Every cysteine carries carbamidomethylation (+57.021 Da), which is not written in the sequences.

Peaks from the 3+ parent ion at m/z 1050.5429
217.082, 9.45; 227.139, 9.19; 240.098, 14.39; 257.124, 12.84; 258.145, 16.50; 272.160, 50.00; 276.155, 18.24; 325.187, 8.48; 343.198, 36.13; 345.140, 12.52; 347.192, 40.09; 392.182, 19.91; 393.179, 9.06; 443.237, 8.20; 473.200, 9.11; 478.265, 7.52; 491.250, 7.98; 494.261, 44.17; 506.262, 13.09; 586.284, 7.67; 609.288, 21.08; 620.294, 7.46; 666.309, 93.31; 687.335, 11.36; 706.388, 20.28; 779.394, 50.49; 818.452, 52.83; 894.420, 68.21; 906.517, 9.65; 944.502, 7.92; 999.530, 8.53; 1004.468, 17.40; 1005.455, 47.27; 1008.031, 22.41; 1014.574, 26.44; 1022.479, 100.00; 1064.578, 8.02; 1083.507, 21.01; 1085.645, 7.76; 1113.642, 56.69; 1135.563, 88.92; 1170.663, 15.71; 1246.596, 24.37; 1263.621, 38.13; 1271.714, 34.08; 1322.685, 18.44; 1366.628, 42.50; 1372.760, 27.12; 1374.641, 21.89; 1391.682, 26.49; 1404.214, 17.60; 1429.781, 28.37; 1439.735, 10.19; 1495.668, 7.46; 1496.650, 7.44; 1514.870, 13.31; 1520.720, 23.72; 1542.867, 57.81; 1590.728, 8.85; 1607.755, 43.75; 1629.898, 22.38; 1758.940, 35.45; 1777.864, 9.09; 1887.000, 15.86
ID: SAIAYGVRPVVGTTGLSEQQIQDLGDFAEK
Assignment confidence: very strong
Other contenders: n/a
Modified residues: none
Molecular formula: C138H221N37O47
Calculated mass: 3148.6041 Da
Explained intensity: 89%
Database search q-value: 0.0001
Measured neutral mass: 3148.607 Da
Annotation: 217.082 (int SE); 257.124 (int QQ); 258.145 (y2-H2O); 272.160 (b3); 276.155 (y2); 325.187 (b4-H2O); 343.198 (b4); 345.140 (int SEQ); 347.192 (y3); 473.200 (int SEQQ); 478.265 (a5); 494.261 (y4); 506.262 (b5); 609.288 (y5); 666.309 (y6); 687.335 (y12-H2O^2); 706.388 (b15-H2O^2); 779.394 (y7); 818.452 (b8); 894.420 (y8); 1004.468 (y9-H2O); 1005.455 (y9-NH3); 1008.031 (b20^2); 1014.574 (b10); 1022.479 (y9); 1064.578 (b21^2); 1085.645 (a11); 1113.642 (b11); 1135.563 (y10); 1170.663 (b12); 1246.596 (y11-NH3); 1263.621 (y11); 1271.714 (b13); 1322.685 (y25^2); 1372.760 (b14); 1374.641 (y12-NH3); 1391.682 (y12); 1404.214 (y26^2); 1429.781 (b15); 1439.735 (y27^2); 1514.870 (a16); 1520.720 (y13); 1542.867 (b16); 1590.728 (y14-NH3); 1607.755 (y14); 1629.898 (b17); 1758.940 (b18); 1777.864 (y16); 1887.000 (b19)
Looks chimeric with: IDYIVEPGEPGSGFQFESK, charge 2, m/z 1050.00; its peaks: 392.182 (b3); 1083.507 (y10); 1366.628 (y13); 1495.668 (y14)

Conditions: Taxonomy: Synechocystis sp. PCC 6803 substr. GT-I. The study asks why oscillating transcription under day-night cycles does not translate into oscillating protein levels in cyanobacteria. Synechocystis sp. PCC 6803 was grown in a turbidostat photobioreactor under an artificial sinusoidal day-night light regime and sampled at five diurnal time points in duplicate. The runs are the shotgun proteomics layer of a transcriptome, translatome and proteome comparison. Recorded for this sample: strain: PCC 6803 substrain GT-I; material: cells; medium: BG-11; setting: turbidostat photobioreactor, artificial day-night light regime, 7% CO2. The proteins were cleaved with trypsin. Data were collected with HCD fragmentation on Q Exactive HF.